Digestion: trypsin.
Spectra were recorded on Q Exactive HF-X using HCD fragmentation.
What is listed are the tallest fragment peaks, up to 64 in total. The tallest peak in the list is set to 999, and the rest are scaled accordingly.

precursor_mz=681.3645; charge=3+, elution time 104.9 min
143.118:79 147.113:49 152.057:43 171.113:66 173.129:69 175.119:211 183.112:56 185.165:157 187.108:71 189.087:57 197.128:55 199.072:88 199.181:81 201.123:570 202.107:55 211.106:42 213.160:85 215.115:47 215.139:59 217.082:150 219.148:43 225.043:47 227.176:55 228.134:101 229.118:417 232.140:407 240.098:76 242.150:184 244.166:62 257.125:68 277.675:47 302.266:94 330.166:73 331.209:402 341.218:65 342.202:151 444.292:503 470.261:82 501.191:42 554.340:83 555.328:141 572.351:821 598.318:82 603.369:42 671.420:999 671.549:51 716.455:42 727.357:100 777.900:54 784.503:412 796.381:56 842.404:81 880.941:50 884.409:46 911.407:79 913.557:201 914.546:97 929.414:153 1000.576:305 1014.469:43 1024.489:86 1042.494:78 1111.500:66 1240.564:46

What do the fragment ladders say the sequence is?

Given a precursor m/z of 681.3645 and a charge of 3+, the neutral mass equals 2041.072 Da.

Start at 19.018 (water plus a proton) and follow the y series from the C-terminus:
y1 175.119: +156.101 = R
y2 232.140: +57.021 = G
y3 331.209: +99.069 = V
y4 444.292: +113.083 = L/I
y5 572.351: +128.059 = Q
y6 671.420: +99.069 = V
y7 784.503: +113.083 = L/I
y9 1000.576: +216.073 = maybe D + T, or E + S; order not shown
Delta mass, final y ion to intact peptide (MH+): 1041.50 = a gap of unknown composition

b ladder as read from the N-terminus, with a proton (1.007) as the base:
b2 229.118: +228.111 = maybe D + L/I, or E + V, or M + P; order not shown
b3 342.202: +113.084 = L/I
b4 470.261: +128.059 = Q
b5 598.318: +128.057 = Q
b6 727.357: +129.039 = E
b8 929.414: +202.057 = maybe D + S; order not shown

Across the two ladders, b 929.414 to the complement of y 1000.576: 113.10 = L/I

Partial sequence: (228.111 Da)LQQE(202.057 Da)L(216.073 Da)LVQLVGR. Leu and Ile weigh the same, so both are written L.

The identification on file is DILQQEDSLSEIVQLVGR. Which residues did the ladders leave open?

228.111 Da is DI, whose residues add up to 228.111.
202.057 Da is DS, whose residues add up to 202.059.
216.073 Da is SE, whose residues add up to 216.075.
Peptide mass: 2041.069 Da (calculated).

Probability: 99%
Explained peaks:
y1	175.119
int IV-CO	185.165
int SE-CO	189.087
int SE-H2O	199.072
int IL-CO	199.181
a2	201.123
b2-H2O	211.106
int IV	213.160
y2-NH3	215.115
int SE	217.082
int IL	227.176
int VQ	228.134
b2	229.118
y2	232.140
int LQ	242.150
int QQ	257.125
int LSE	330.166
y3	331.209
int IVQ	341.218
b3	342.202
y4	444.292
b4	470.261
int QQED	501.191
y5-NH3	555.328
y5	572.351
b5	598.318
y6	671.420
b6	727.357
y7	784.503
b8-H2O	911.407
b8	929.414
y9	1000.576
b9-H2O	1024.489
b11-H2O	1240.564